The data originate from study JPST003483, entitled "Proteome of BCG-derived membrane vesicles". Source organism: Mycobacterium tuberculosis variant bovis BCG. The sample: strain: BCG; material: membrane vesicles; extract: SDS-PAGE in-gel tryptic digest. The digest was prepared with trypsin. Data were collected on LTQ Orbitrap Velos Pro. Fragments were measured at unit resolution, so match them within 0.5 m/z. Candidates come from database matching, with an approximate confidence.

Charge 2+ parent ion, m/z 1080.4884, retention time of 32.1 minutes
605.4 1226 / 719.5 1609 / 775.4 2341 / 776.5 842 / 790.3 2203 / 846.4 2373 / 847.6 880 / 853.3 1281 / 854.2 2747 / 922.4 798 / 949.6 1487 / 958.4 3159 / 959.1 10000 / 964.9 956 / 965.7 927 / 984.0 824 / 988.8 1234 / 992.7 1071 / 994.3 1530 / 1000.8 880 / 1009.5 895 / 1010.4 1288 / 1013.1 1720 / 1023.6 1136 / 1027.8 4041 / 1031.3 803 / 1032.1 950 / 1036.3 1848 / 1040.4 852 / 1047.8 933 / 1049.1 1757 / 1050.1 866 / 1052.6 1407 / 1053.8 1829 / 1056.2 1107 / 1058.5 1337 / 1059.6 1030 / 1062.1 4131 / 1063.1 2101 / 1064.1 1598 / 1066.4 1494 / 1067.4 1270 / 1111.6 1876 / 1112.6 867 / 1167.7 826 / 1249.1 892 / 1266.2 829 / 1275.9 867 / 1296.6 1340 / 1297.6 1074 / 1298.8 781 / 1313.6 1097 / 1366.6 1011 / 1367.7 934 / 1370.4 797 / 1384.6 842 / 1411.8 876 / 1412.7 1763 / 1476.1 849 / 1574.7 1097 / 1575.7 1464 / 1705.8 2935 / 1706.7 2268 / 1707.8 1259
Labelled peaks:
* 959.1 = y17^2
* 854.2 = y15^2
* 1412.7 = y13
* 719.5 = y6
* 1575.7 = y14
* 1010.4 = y9
* 1313.6 = b12
* 992.7 = b9 or y9-H2O
* 1366.6 = b13-H2O
* 1367.7 = b13-H2O iso1
* 1384.6 = b13
Ranked matches:
#1 DGAPLMYDETGYAGLSD[Carbamidomethyl]TAR (0.65)
#2 something unlisted (0.35)
Neutral mass: 2158.962 Da